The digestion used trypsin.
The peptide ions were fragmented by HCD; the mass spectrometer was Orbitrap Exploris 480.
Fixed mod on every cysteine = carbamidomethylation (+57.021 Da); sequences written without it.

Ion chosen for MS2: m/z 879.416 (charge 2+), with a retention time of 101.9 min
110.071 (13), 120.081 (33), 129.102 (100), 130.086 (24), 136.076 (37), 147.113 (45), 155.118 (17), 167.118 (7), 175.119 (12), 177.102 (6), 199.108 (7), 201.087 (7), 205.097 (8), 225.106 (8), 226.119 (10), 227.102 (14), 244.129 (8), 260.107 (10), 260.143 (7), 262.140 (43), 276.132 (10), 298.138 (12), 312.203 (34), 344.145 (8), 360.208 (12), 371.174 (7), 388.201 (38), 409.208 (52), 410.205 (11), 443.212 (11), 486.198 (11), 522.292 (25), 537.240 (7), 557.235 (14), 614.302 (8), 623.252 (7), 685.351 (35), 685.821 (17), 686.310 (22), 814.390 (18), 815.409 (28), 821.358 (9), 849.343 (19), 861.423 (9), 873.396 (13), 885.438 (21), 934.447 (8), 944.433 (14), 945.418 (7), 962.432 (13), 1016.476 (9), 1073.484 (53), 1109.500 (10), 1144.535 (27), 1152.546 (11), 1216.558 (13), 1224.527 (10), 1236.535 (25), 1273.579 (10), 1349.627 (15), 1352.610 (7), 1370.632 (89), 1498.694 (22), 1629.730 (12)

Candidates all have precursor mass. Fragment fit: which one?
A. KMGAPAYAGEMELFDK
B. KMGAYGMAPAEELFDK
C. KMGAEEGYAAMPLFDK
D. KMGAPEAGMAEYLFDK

Candidate D.

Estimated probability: 0.99
What each peak is:
m/z 120.081: F immonium
m/z 129.102: y1-H2O
m/z 130.086: y1-NH3
m/z 136.076: Y immonium
m/z 147.113: y1
m/z 199.108: internal-PE-CO
m/z 201.087: internal-EA
m/z 226.119: internal-GAP
m/z 227.102: internal-PE
m/z 244.129: y2-H2O
m/z 260.107: internal-MGA
m/z 260.143: b2
m/z 262.140: y2
m/z 298.138: internal-APE
m/z 360.208: a4
m/z 371.174: b4-NH3
m/z 388.201: b4
m/z 409.208: y3
m/z 522.292: y4
m/z 537.240: b11²⁺
m/z 557.235: internal-PEAGMA
m/z 614.302: b6
m/z 685.351: y5
m/z 685.821: y12²⁺
m/z 873.396: b9
m/z 885.438: y7
m/z 944.433: b10
m/z 1016.476: y8
m/z 1073.484: b11
m/z 1144.535: y10
m/z 1236.535: b12
m/z 1273.579: y11
m/z 1349.627: b13
m/z 1352.610: y12-H2O
m/z 1370.632: y12
m/z 1498.694: y14
m/z 1629.730: y15